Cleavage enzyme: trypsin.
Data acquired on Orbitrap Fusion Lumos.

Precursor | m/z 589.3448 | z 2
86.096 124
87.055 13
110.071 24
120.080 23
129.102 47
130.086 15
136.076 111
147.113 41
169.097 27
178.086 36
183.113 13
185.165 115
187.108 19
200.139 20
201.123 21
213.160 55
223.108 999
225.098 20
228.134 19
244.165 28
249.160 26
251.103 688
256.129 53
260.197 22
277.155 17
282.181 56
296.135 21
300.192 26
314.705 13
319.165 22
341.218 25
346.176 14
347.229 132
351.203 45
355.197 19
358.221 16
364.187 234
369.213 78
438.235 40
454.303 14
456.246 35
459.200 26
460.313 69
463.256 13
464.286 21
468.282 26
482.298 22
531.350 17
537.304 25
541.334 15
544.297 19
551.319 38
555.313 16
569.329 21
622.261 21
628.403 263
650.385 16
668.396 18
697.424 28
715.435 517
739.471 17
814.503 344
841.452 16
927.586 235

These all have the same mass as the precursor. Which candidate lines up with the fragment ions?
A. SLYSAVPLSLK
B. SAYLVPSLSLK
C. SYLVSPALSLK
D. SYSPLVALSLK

Candidate C. Number of matched b and y ions: 7 for A, 4 for B, 14 for C and 7 for D.

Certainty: near certain, 99%
Marked peaks: 86.096 (imm. L/I); 129.102 (y1-H2O); 130.086 (y1-NH3); 136.076 (imm. Y); 147.113 (y1); 169.097 (internal PA); 183.113 (internal LS-H2O); 185.165 (internal LV-CO); 187.108 (internal VS); 201.123 (internal LS); 213.160 (internal LV); 223.108 (a2); 249.160 (internal YL-CO); 251.103 (b2); 256.129 (internal SPA); 260.197 (y2); 277.155 (internal YL); 282.181 (internal PAL); 300.192 (internal LVS); 314.705 (y6++); 346.176 (b3-H2O); 347.229 (y3); 355.197 (internal VSPA); 358.221 (y7++); 364.187 (b3); 369.213 (internal SPAL); 460.313 (y4); 463.256 (b4); 482.298 (internal PALSL); 531.350 (y5); 628.403 (y6); 697.424 (y7-H2O); 715.435 (y7); 814.503 (y8); 927.586 (y9)